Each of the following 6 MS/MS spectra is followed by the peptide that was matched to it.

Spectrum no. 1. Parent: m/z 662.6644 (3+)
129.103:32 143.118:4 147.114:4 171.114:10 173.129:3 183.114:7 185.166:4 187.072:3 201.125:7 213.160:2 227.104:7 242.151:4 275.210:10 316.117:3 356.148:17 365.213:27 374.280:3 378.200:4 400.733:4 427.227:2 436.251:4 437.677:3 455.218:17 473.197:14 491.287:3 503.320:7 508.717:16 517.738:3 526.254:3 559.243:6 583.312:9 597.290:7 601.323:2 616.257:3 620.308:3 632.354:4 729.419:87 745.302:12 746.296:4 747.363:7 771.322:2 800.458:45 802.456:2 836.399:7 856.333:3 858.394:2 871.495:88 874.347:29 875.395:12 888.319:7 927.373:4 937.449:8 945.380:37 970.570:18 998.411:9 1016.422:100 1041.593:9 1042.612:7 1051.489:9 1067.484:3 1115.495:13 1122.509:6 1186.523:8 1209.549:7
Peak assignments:
b10: 1016.422
y8: 871.495
y6: 729.419
y7: 800.458
b9: 945.380
y1-H2O: 129.103
b8: 874.347
y6(2+): 365.213
y9: 970.570
internal PEE: 356.148
internal PEEV: 455.218
b10(2+): 508.717
b9(2+): 473.197
b11: 1115.495
b7: 745.302
internal AV: 171.114
y2: 275.210
internal PEEVK: 583.312
b10-H2O: 998.411
y10: 1041.593
b12: 1186.523
y4: 503.320
b2-NH3: 227.104
b5: 559.243
internal AAV: 242.151
b9-H2O: 927.373
y1: 147.114
internal AV-CO: 143.118
y8(2+): 436.251
y7(2+): 400.733
internal GE: 187.072
y3: 374.280
b8(2+): 437.677
b8-H2O: 856.333
internal GEE: 316.117
b6: 616.257
Candidates, best first: {"KDGEEGEEAAVAAPEEVKK": "near certain"}
PTMs: none
Molecular formula: C83H136N22O34
Error: +6.3 ppm
Matched intensity: 83%
Bond coverage: 13 of 18
Protein match: Small ribosomal subunit protein eS8z (RPS8A, Q93VG5)
Protein positions: 134-152
Taxon: Arabidopsis thaliana

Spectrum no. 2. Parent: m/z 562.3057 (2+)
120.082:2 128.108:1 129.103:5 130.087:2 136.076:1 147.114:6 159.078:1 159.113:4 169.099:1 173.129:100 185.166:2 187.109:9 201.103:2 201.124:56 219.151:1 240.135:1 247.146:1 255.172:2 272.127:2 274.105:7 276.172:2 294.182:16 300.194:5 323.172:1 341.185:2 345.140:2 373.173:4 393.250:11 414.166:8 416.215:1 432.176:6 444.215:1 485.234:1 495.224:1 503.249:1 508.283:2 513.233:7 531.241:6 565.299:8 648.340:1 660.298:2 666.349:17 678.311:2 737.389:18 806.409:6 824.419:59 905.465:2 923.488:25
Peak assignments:
a2: 173.129
y8: 824.419
b2: 201.124
y9: 923.488
y7: 737.389
y6: 666.349
y2: 294.182
y3: 393.250
internal VS: 187.109
y5: 565.299
internal TGD: 274.105
y1: 147.114
y8-H2O: 806.409
b3: 300.194
y1-H2O: 129.103
internal VS-CO: 159.113
internal TGDV: 373.173
imm F: 120.082
y4: 508.283
internal GDV: 272.127
internal ATGD: 345.140
y1-NH3: 130.087
y2-H2O: 276.172
y9-H2O: 905.465
internal VS-H2O: 169.099
internal VF-CO: 219.151
internal VF: 247.146
y6-H2O: 648.340
internal SA: 159.078
Candidates, best first: {"SLVSATGDVFK": "near certain"}
PTMs: none
Molecular formula: C50H82N12O17
Error: +4.2 ppm
Matched intensity: 88%
Bond coverage: 9 of 10

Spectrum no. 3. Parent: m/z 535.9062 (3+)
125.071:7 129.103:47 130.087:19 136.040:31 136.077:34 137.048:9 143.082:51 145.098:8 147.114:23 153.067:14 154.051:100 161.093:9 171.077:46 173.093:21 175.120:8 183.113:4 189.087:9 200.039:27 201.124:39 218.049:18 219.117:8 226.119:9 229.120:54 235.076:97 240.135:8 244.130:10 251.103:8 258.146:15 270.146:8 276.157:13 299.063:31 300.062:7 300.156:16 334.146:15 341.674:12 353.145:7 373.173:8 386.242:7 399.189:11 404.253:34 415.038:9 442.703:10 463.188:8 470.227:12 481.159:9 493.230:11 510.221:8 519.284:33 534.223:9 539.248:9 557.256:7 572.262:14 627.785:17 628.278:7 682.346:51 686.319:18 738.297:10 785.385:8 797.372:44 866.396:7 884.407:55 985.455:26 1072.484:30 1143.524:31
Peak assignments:
b2: 235.076
y7: 884.407
internal VE: 229.120
y5: 682.346
y1-H2O: 129.103
b2-CH4SO: 171.077
y6: 797.372
internal VE-CO: 201.124
imm Y: 136.077
y3: 404.253
y4: 519.284
y10: 1143.524
y9: 1072.484
y8: 985.455
y1: 147.114
y1-NH3: 130.087
y12(2+): 686.319
y11-H2O(2+): 627.785
internal VEA: 300.156
y2-H2O: 258.146
b3: 334.146
y10(2+): 572.262
y2: 276.157
y5(2+): 341.674
b5-CH4SO: 470.227
y6(2+): 399.189
y8(2+): 493.230
y7(2+): 442.703
internal DK: 244.130
internal ST-CO: 161.093
internal SDYD: 481.159
internal ST: 189.087
b5: 534.223
b4: 463.188
b3-CH4SO: 270.146
internal DKE: 373.173
y11-NH3(2+): 628.278
b6-CH4SO: 557.256
y3-H2O: 386.242
y7-H2O: 866.396
Candidates, best first: {"SM[+15.9949]VEASTSDYDKEK": "near certain"}
PTMs: oxidation on M2
Molecular formula: C65H104N16O29S
Error: +5.7 ppm
Matched intensity: 69%
Bond coverage: 12 of 13

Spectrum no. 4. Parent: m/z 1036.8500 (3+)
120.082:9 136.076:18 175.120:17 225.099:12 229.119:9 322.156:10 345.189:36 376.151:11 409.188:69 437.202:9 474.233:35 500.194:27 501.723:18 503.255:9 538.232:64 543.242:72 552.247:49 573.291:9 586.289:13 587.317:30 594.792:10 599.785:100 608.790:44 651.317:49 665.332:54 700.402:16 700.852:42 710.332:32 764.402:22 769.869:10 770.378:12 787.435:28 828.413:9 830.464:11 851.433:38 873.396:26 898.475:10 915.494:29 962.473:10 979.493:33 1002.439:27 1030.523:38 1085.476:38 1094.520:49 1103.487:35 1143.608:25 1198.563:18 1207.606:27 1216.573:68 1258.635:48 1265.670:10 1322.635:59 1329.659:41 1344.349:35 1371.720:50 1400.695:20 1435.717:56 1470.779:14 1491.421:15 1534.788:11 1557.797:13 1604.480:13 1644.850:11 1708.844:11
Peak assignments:
b11-H2O(2+): 599.785
b10-H2O(2+): 543.242
y3: 409.188
b11: 1216.573
y4: 538.232
y11: 1322.635
y12: 1435.717
b12(2+): 665.332
y12-CH4SO: 1371.720
y9: 1094.520
y5: 651.317
b10(2+): 552.247
y11-CH4SO: 1258.635
b11(2+): 608.790
b13(2+): 700.852
b12: 1329.659
b10-H2O: 1085.476
y7: 851.433
y9-CH4SO: 1030.523
y3-CH4SO: 345.189
y4-CH4SO: 474.233
b10: 1103.487
y8: 979.493
b7: 710.332
y5-CH4SO: 587.317
y8-CH4SO: 915.494
y7-CH4SO: 787.435
b9: 1002.439
y10: 1207.606
b5: 500.194
b8: 873.396
y10-CH4SO: 1143.608
y6: 764.402
b13: 1400.695
b11-H2O: 1198.563
imm Y: 136.076
b9(2+): 501.723
y1: 175.120
y6-CH4SO: 700.402
y13-CH4SO: 1470.779
b2: 225.099
y13: 1534.788
y15: 1708.844
y15-CH4SO: 1644.850
y8-NH3: 962.473
y2: 322.156
b16-H2O(2+): 828.413
b8(2+): 437.202
internal LD: 229.119
internal PLYE: 503.255
Candidates, best first: {"SHGM[+15.9949]APLYETLIASSVLDLDQSLLESM[+15.9949]R": "near certain"}
PTMs: oxidation on M4 and oxidation on M27
Molecular formula: C133H218N34O47S2
Error: +4.1 ppm
Matched intensity: 90%
Bond coverage: 22 of 27
Protein match: 26S proteasome non-ATPase regulatory subunit 6 homolog (RPN7, Q93Y35)
Protein positions: 45-72
Taxon: Arabidopsis thaliana

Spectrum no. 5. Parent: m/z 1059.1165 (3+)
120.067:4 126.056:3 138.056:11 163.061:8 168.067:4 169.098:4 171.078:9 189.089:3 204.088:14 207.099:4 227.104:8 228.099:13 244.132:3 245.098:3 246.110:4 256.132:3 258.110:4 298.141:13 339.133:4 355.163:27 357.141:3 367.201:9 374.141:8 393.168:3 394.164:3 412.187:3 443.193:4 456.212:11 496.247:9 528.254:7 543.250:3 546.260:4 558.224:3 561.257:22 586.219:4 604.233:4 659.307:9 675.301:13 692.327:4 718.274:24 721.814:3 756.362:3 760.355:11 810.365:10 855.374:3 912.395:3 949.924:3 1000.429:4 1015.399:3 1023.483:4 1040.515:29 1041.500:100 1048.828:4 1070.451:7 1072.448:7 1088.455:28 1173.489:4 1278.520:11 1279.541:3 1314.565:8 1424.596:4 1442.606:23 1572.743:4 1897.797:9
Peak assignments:
b11: 1088.455
internal PEQ: 355.163
internal PM[+15.9949]ETEN: 718.274
b14: 1442.606
y6: 561.257
internal AEP: 298.141
y7: 675.301
internal PASAE: 456.212
y12: 1278.520
b19: 1897.797
internal EPM[+15.9949]: 374.141
b13: 1314.565
b11-H2O: 1070.451
internal PM[+15.9949]ETE: 604.233
internal AEG: 258.110
y3-H2O: 246.110
y1: 120.067
b14-H2O: 1424.596
y2: 207.099
b5: 443.193
y4: 393.168
y6-H2O: 543.250
y2-H2O: 189.089
internal PAS: 256.132
b6: 558.224
b14(2+): 721.814
internal ENPA: 412.187
Candidates, best first: {"GGEQADEGKSEPEQPASAEPM[+15.9949]ETENPAEGST": "very likely"}
PTMs: oxidation on M21
Molecular formula: C126H195N35O59S
Error: +7.0 ppm
Matched intensity: 43%
Bond coverage: 11 of 30

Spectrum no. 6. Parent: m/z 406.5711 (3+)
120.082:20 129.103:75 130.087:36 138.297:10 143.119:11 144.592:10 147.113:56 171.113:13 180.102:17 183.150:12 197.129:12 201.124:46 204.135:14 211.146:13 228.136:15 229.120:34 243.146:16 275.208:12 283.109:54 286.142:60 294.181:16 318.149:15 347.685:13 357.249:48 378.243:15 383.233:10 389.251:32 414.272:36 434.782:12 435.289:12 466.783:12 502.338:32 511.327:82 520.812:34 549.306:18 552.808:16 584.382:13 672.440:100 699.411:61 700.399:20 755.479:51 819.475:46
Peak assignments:
y6: 672.440
y1-H2O: 129.103
b3: 286.142
y1: 147.113
y7-CH4SO: 755.479
y7: 819.475
y1-NH3: 130.087
y10-CH4SO(2+): 520.812
y4: 502.338
y3: 389.251
y10(2+): 552.808
internal IM[+15.9949]G: 318.149
b2: 171.113
y8(2+): 466.783
y2: 275.208
y8-CH4SO(2+): 434.782
a2: 143.119
Candidates, best first: {"LGDIM[+15.9949]GLLNKK": "near certain"}
PTMs: oxidation on M5
Molecular formula: C53H96N14O16S
Error: +5.4 ppm
Matched intensity: 50%
Bond coverage: 9 of 10

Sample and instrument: The sample material stems from Arabidopsis thaliana. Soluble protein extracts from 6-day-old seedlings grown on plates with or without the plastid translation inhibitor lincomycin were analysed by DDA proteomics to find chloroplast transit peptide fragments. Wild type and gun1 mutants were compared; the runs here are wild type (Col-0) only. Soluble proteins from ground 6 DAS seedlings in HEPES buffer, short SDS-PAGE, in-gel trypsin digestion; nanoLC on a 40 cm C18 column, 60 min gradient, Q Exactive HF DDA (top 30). Enzyme: trypsin.